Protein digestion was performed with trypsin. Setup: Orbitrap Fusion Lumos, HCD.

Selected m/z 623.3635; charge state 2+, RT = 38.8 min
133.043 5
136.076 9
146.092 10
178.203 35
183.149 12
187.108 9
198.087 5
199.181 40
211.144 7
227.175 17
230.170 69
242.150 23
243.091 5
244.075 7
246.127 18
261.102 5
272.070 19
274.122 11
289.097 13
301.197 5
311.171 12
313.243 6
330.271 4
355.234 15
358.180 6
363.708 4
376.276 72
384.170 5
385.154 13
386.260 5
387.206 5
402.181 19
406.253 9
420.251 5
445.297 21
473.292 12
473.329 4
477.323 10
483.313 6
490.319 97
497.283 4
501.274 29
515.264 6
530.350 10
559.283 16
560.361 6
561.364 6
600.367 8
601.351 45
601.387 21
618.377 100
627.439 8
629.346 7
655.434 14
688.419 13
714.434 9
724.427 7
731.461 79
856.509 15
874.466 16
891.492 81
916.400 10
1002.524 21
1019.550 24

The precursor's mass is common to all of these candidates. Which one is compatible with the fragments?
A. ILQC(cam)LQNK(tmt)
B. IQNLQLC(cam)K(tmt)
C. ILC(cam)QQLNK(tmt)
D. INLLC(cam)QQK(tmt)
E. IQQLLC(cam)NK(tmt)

Which one? A, ILQC(cam)LQNK(tmt). Matched b and y ions by option: 9 for A, 2 for B, 7 for C, 1 for D and 3 for E.

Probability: 0.99
Interpreted peaks: 376.276 (y1+), 490.319 (y2+), 618.377 (y3+), 731.461 (y4+), 891.492 (y5+), 1019.550 (y6+), 227.175 (b2+), 355.234 (b3+), 515.264 (b4+), 473.292 (y2-NH3+), 600.367 (y3-H2O+), 601.351 (y3-NH3+), 714.434 (y4-NH3+), 874.466 (y5-NH3+), 1002.524 (y6-NH3+), 199.181 (a2+), 242.150 (int. LQ), 246.127 (int. C(cam)L-CO), 261.102 (int. QC(cam)-CO), 274.122 (int. C(cam)L), 289.097 (int. QC(cam)), 402.181 (int. LQC(cam)), 133.043 (imm. C(cam)), 230.170 (tag ion)